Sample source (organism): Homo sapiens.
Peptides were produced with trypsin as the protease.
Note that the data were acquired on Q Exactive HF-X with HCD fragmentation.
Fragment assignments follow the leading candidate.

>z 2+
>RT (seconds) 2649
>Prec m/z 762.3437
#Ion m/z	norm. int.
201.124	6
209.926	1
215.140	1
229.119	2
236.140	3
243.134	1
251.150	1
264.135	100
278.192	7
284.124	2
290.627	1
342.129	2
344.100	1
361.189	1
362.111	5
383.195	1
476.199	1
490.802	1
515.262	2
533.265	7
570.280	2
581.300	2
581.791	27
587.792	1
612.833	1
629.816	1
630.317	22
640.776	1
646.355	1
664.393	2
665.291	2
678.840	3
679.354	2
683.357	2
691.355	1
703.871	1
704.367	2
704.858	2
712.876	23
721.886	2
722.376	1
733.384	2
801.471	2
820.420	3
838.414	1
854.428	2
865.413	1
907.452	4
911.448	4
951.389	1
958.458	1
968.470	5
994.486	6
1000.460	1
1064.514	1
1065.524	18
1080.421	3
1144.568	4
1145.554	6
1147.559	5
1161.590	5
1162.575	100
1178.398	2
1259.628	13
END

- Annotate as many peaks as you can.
  570.280 (y5) | 683.357 (y6) | 854.428 (y8) | 911.448 (y9) | 968.470 (y10) | 1065.524 (y11) | 533.265 (y11^2) | 1162.575 (y12) | 581.791 (y12^2) | 1259.628 (y13) | 630.317 (y13^2) | 678.840 (y14^2) | 362.111 (b3) | 1144.568 (y12-18) | 1145.554 (y12-17) | 264.135 (b3-98) | 344.100 (b3-18) | 361.189 (b4-98) | 515.262 (b6-98)

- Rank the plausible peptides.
  S[Phospho]PPPPGGGNLGMNSR[Label:13C(6)]
Match probability: 99%

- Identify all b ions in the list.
  b3.

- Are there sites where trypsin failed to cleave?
  Zero missed sites.

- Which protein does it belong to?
  Myocyte-specific enhancer factor 2A (MEF2A, Q02078), residues 255 to 269.